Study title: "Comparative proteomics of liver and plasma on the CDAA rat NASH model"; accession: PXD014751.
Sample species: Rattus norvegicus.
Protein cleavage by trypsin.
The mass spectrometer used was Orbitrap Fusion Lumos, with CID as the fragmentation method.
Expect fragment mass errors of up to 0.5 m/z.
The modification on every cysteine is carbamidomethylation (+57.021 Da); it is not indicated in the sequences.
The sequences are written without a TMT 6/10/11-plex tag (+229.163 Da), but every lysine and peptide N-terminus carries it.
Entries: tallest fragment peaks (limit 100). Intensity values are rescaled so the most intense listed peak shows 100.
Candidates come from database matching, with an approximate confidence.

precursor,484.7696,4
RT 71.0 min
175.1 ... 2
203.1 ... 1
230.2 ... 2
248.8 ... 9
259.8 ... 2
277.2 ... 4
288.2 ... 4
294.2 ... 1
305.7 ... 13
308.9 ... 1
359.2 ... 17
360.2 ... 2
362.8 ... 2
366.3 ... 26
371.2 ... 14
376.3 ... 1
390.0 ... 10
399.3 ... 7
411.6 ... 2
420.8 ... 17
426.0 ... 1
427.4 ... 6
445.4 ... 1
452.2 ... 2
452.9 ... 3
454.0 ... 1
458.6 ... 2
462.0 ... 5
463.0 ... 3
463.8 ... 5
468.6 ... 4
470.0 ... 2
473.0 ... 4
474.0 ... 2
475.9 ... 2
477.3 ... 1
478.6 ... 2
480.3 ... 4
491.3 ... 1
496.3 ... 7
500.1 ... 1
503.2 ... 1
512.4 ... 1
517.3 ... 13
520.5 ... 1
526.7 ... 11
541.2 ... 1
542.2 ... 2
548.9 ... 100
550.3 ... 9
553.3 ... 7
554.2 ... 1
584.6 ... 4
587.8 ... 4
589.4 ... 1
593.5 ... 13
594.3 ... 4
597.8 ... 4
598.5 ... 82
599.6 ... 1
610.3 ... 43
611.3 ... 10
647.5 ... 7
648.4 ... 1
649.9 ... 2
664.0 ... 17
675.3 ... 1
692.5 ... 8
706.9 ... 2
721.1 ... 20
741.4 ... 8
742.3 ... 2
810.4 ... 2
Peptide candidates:
- KHEAGDVMGGHAIR	99%
Mods: only the fixed ones | Bond coverage: 9 of 13 | Protein match: Cathepsin B (Ctsb, P00787) | Protein positions: 268-281 | Cleavage: one end was not made by the enzyme | Residues whose order the peaks leave open: K1-E3, A4-D6
Fragment annotation:
b6²⁺	548.9
b7²⁺	598.5
y6	610.3
b10²⁺	721.1
b8²⁺	664.0
y8²⁺	420.8
y3	359.2
y7²⁺	371.2
y6²⁺	305.7
b11³⁺	526.7
y6 13C	611.3
b12³⁺	550.3
y4²⁺	248.8
y7	741.4
b9²⁺	692.5
y5	553.3
y4	496.3
b3²⁺	427.4
y5²⁺	277.2
y2	288.2
y1	175.1
y7 13C	742.3
y3 13C	360.2
y5 13C	554.2